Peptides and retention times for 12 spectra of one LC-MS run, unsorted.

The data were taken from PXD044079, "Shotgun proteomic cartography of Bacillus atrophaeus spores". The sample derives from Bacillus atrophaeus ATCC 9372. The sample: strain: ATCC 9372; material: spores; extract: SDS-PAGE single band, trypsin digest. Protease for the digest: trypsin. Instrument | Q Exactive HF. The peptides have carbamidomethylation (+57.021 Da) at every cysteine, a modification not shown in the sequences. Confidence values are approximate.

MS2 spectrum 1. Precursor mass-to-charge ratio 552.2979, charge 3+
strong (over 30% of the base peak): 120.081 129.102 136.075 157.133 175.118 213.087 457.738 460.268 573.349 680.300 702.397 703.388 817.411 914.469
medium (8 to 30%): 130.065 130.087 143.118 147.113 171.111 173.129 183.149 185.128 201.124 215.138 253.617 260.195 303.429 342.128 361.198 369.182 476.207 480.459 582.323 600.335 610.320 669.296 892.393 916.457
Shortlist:
* ALGSELGIPDEIVWR (0.99)
Annotation: y7 = 914.47; y6 = 817.41; y5 = 702.40; y7(2+) = 457.74; a2 = 157.13; PD internal = 213.09; y3 = 460.27; y1 = 175.12; y4 = 573.35; y2 = 361.20; b7-H2O = 610.32; PDE internal = 342.13; LG internal = 171.11; b2 = 185.13; LG-CO internal = 143.12
tR = 113.7 min

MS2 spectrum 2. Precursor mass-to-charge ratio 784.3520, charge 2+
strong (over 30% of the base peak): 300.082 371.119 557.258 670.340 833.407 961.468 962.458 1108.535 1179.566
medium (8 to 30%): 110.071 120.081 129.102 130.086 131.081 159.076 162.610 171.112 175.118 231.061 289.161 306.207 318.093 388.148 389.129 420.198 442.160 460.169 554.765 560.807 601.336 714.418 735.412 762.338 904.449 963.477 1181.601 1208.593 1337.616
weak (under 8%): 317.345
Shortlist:
* DDSAAFGAYLHMGGR (0.99)
Annotation: y9 = 961.47; y10 = 1108.54; y7 = 833.41; y5 = 557.26; y11 = 1179.57; b4-H2O = 371.12; y6 = 670.34; b3-H2O = 300.08; b5 = 460.17; b3 = 318.09; Imm-F = 120.08; y8 = 904.45; b4 = 389.13; y4 = 420.20; b2 = 231.06; Imm-H = 110.07; y3 = 289.16; SA internal = 159.08; y13 = 1337.62; y10(2+) = 554.77; b5-H2O = 442.16; y1 = 175.12; SA-CO internal = 131.08
tR = 95.4 min

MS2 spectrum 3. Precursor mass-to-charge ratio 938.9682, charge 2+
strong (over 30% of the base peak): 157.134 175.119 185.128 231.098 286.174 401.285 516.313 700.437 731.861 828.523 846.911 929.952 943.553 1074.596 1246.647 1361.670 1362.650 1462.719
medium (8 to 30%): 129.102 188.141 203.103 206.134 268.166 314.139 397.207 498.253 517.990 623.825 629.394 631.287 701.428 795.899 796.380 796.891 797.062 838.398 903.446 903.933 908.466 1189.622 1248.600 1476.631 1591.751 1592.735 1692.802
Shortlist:
* ALTETDGDMDKAIDLLR (0.99)
Annotation: y15(2+) = 846.91; y3 = 401.29; y11 = 1246.65; y13 = 1462.72; y7 = 828.52; y12 = 1361.67; y6 = 700.44; y9 = 1074.60; b2 = 185.13; y13(2+) = 731.86; y1 = 175.12; y8 = 943.55; a2 = 157.13; p-H2O(2+) = 929.95; TE internal = 231.10; y4 = 516.31; b3 = 286.17; y5 = 629.39; b3-H2O = 268.17; y11(2+) = 623.83; y16(2+) = 903.45; y14 = 1591.75; b14 = 1476.63; y14(2+) = 796.38; b4-H2O = 397.21; y15 = 1692.80; y15-NH3(2+) = 838.40; TE-CO internal = 203.10; b5-H2O = 498.25; y10 = 1189.62; b6 = 631.29
tR = 102.6 min

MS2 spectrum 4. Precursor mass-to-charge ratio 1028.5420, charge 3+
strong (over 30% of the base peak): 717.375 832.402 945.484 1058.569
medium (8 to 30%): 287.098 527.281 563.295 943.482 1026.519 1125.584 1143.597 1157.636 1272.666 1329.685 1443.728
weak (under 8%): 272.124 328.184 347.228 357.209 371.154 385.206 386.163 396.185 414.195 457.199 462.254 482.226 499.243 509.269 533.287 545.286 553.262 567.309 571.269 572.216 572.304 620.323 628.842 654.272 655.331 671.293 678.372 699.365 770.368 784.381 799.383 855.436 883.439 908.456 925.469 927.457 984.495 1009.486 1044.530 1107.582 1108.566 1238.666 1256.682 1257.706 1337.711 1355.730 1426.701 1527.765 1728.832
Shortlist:
* TATGTIQNGVTVIVDGINGDVIIDPSADTVK (0.99)
Annotation: y7 = 717.38; y9 = 945.48; y10 = 1058.57; y8 = 832.40; y14 = 1443.73; y13 = 1329.69; b12-H2O = 1125.58; y11 = 1157.64; b11-H2O = 1026.52; b12 = 1143.60; b10 = 943.48; NGD internal = 287.10; y12 = 1272.67; b6-H2O = 527.28; b13 = 1256.68; b10-H2O = 925.47; b13-H2O = 1238.67; VDG internal = 272.12; IVDG internal = 385.21; DPSA internal = 371.15; b11 = 1044.53; y3 = 347.23; y7-H2O = 699.37; b5-H2O = 414.20; y4 = 462.25; NGDV internal = 386.16; y14-NH3 = 1426.70; PSADTV internal = 571.27; b8-NH3 = 770.37; IVD internal = 328.18; y6 = 620.32; b6 = 545.29; y5 = 533.29; GVTV internal = 357.21
tR = 117.2 min

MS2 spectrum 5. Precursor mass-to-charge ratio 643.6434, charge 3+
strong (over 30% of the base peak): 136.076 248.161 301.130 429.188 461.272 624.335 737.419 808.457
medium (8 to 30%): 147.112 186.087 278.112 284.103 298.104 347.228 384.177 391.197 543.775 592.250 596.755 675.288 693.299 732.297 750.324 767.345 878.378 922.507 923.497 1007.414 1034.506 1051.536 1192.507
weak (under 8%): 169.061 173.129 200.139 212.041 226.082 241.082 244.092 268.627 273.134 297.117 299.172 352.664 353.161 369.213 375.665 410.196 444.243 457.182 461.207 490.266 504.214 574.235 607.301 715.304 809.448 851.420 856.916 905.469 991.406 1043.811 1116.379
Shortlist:
* YHQYTGQENALYNVTK (0.99)
Annotation: y5 = 624.34; y6 = 737.42; b2 = 301.13; b3 = 429.19; y7 = 808.46; y2 = 248.16; y4 = 461.27; Imm-Y = 136.08; b7 = 878.38; y8 = 922.51; b5 = 693.30; b4 = 592.25; b5-H2O = 675.29; b6 = 750.32; y9 = 1051.54; b10(2+) = 596.76; b8 = 1007.41; YN internal = 278.11; GQ internal = 186.09; y3 = 347.23; LYN internal = 391.20; y1 = 147.11; y9-NH3 = 1034.51; b10 = 1192.51; y4-NH3 = 444.24; b6(2+) = 375.67; EN internal = 244.09; b8(2+) = 504.21; EN-H2O internal = 226.08; a2 = 273.13; y8-NH3 = 905.47; b4-H2O = 574.24; NAL internal = 299.17; LYNV internal = 490.27; y6(2+) = 369.21
tR = 56.8 min

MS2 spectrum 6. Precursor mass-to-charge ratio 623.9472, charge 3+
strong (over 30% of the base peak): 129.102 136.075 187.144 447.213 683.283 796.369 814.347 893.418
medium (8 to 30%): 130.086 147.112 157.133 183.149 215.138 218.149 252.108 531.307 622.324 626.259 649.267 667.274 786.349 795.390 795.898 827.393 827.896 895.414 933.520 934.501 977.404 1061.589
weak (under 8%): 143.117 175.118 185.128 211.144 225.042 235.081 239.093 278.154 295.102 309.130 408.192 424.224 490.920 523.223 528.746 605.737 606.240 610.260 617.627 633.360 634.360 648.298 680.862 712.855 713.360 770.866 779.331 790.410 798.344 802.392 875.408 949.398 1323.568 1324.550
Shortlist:
* NHGVDSGFYPLGSCTMK (0.99)
Annotation: Imm-Y = 136.08; y8 = 893.42; b8 = 814.35; y6 = 683.28; y1-H2O = 129.10; y7 = 796.37; y8(2+) = 447.21; b7 = 667.27; PL-CO internal = 183.15; b9 = 977.40; y1 = 147.11; b2 = 252.11; y1-NH3 = 130.09; a8 = 786.35; b7-H2O = 649.27; y5 = 626.26; y8-H2O = 875.41; b4 = 408.19; y7-NH3 = 779.33; PL internal = 211.14; b3 = 309.13; y2 = 278.15; y9(2+) = 528.75; b5 = 523.22; b2-NH3 = 235.08; b6 = 610.26
tR = 73.7 min

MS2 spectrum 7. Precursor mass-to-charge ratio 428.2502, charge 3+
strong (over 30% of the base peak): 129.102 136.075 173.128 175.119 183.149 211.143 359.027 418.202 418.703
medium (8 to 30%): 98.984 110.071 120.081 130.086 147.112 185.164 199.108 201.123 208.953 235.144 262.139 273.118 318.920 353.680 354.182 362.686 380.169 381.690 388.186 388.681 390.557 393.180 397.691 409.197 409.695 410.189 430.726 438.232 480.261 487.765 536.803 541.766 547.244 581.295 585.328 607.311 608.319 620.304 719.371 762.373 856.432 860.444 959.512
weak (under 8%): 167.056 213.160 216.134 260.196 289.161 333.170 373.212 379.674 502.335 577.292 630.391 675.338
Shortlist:
* LPLVDDQNKLK (0.99)
Annotation: y1-H2O = 129.10; a2 = 183.15; b2 = 211.14; y7 = 860.44; y1 = 147.11; y10(3+) = 390.56; y8 = 959.51; y8(2+) = 480.26; y1-NH3 = 130.09; y9(2+) = 536.80; y10(2+) = 585.33; y7(2+) = 430.73; y4 = 502.34; y5 = 630.39; y2 = 260.20; y6(2+) = 373.21
tR = 57.0 min

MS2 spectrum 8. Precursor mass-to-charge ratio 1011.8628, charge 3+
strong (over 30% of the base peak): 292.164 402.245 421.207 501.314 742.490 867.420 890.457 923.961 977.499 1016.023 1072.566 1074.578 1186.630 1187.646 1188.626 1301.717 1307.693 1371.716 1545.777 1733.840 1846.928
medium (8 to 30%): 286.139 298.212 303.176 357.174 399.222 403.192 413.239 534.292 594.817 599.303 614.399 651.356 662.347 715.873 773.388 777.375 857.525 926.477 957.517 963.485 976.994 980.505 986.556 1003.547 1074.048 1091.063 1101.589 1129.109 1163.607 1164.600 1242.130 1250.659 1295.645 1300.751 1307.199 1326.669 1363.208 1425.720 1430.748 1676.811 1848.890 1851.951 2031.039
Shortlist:
* YKELQDIIAILGMDELSDEDKLVVQR (0.99)
Annotation: y10 = 1188.63; y15 = 1733.84; b10 = 1187.65; b3 = 421.21; y18(2+) = 1016.02; y15(2+) = 867.42; b2 = 292.16; y19(2+) = 1072.57; y16(2+) = 923.96; y3 = 402.25; b9 = 1074.58; b7 = 890.46; y16 = 1846.93; y23(2+) isotope = 1307.69; y11 = 1301.72; y6 = 742.49; y24(2+) = 1371.72; y13 = 1545.78; y4 = 501.31; y21(2+) = 1186.63; y5 = 614.40; y9 = 1101.59; b8 = 1003.55; y17(2+) = 980.51; y20(2+) = 1129.11; y8 = 986.56; b6 = 777.38; y12 = 1430.75; y2 = 303.18; y22(2+) = 1250.66; b11 = 1300.75; b4 = 534.29; y23(2+) = 1307.20; b5 = 662.35; y7 = 857.53; DIIA internal = 413.24; y11(2+) = 651.36; y10(2+) = 594.82; y12(2+) = 715.87; y14 = 1676.81; IIA internal = 298.21; y22-NH3(2+) = 1242.13; y13(2+) = 773.39; y24-NH3(2+) = 1363.21; y18 = 2031.04; LQD internal = 357.17; b3-H2O = 403.19
tR = 117.4 min

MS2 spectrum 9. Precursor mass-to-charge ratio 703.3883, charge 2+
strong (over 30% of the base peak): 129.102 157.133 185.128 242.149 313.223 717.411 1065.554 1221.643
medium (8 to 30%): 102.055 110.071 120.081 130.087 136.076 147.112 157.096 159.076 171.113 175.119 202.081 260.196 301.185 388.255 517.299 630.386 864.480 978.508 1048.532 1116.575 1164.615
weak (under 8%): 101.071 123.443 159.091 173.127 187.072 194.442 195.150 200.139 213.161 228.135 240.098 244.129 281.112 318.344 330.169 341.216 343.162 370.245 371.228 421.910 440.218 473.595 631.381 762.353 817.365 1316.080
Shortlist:
* AIGVSNFSLEQLK (0.99)
Annotation: a2 = 157.13; y9 = 1065.55; y1-H2O = 129.10; b3 = 242.15; y11 = 1221.64; b2 = 185.13; y6 = 717.41; a4 = 313.22; y7 = 864.48; y1 = 147.11; Imm-F = 120.08; y4 = 517.30; y5 = 630.39; y1-NH3 = 130.09; y3 = 388.26; y9-NH3 = 1048.53; Imm-E = 102.06; GV internal = 157.10; y2 = 260.20; IG internal = 171.11; SN internal = 202.08; y10 = 1164.62; b4 = 341.22; y3-H2O = 370.25; y3-NH3 = 371.23; Imm-Q = 101.07; GVS internal = 244.13
tR = 101.5 min

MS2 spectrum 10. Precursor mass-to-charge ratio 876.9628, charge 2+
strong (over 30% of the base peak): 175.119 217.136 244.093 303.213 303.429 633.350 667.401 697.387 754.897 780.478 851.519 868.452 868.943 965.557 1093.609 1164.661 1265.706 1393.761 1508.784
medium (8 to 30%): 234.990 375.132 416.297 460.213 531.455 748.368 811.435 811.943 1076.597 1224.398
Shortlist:
* MIDGATAQNALNHIKR (0.99)
Annotation: y11 = 1265.71; y13(2+) = 697.39; p-NH3(2+) = 868.45; y10 = 1164.66; y1 = 175.12; a2 = 217.14; y14(2+) = 754.90; y8 = 965.56; y9 = 1093.61; y14 = 1508.78; y2 = 303.21; y5 = 667.40; y6 = 780.48; y11(2+) = 633.35; y13 = 1393.76; y7 = 851.52; DGA internal = 244.09; y3 = 416.30; y15(2+) isotope = 811.94; y9-NH3 = 1076.60; y15(2+) = 811.44
tR = 62.9 min

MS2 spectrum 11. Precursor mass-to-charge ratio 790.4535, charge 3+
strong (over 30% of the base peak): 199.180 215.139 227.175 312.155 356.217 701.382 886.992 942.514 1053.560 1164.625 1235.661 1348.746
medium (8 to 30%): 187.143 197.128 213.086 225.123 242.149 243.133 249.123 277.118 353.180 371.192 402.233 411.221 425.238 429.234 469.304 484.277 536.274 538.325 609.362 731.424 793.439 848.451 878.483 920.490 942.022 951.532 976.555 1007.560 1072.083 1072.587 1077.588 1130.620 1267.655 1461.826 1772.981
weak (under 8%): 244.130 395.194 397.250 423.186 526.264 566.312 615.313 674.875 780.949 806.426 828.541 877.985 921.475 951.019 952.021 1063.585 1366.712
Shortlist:
* ILELQPDVILASTKFPENTIK (0.90)
Annotation: y16(2+) = 886.99; a2 = 199.18; b2 = 227.18; b3 = 356.22; y6 = 701.38; y11 = 1235.66; y17-NH3(2+) = 942.51; y12 = 1348.75; PDV internal = 312.16; y10 = 1164.63; y7 = 848.45; y19(2+) isotope = 1072.59; LE internal = 243.13; PDVI internal = 425.24; LQ internal = 242.15; y16 = 1772.98; y18(2+) = 1007.56; y13 = 1461.83; ELQ-H2O internal = 353.18; PD internal = 213.09; LE-H2O internal = 225.12; PDVIL internal = 538.33; ELQ internal = 371.19; y19(2+) = 1072.08; y17-H2O(2+) = 942.02; y8 = 976.56; y9 = 1077.59; LELQ internal = 484.28; y16-NH3(2+) = 878.48; PDVILA internal = 609.36; y13(2+) = 731.42; b4 = 469.30; y14(2+) = 780.95; y12(2+) = 674.88; y16-H2O(2+) = 877.99; y17(2+) = 951.02
Another precursor seems to contribute: TLVDVPYPFTISTK, charge 2, m/z 790.93; its peaks: b2 = 215.14; b4 = 429.23; y7 = 793.44; y9 = 1053.56; y11 = 1267.66
tR = 111.7 min

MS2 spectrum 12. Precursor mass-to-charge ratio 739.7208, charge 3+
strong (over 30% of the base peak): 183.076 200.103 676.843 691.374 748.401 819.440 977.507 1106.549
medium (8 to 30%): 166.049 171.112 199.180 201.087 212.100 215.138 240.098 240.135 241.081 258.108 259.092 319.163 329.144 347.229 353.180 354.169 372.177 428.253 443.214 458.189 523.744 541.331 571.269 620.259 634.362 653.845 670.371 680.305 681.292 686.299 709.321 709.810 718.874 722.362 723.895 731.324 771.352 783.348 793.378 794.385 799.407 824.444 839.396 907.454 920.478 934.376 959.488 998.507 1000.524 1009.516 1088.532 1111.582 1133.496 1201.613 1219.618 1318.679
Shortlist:
* AQEELAEKVLEGTAGGGMVTVK (0.99)
Annotation: y8 = 748.40; b2 = 200.10; y11 = 977.51; y9 = 819.44; y12 = 1106.55; b2-NH3 = 183.08; y7 = 691.37; y3 = 347.23; QE internal = 258.11; y20(2+) = 1009.52; b9 = 998.51; y13 = 1219.62; b7 = 771.35; EEL internal = 372.18; EE internal = 259.09; y20-H2O(2+) = 1000.52; b3 = 329.14; QE-H2O internal = 240.10; y12-H2O = 1088.53; b10 = 1111.58; y10 = 920.48; b5 = 571.27; y6 = 634.36; y15(2+) = 723.90; y11-H2O = 959.49; b4 = 458.19; AE internal = 201.09; EE-H2O internal = 241.08; y13-H2O = 1201.61; y14 = 1318.68; EELA internal = 443.21; y4-NH3(2+) = 215.14
tR = 98.1 min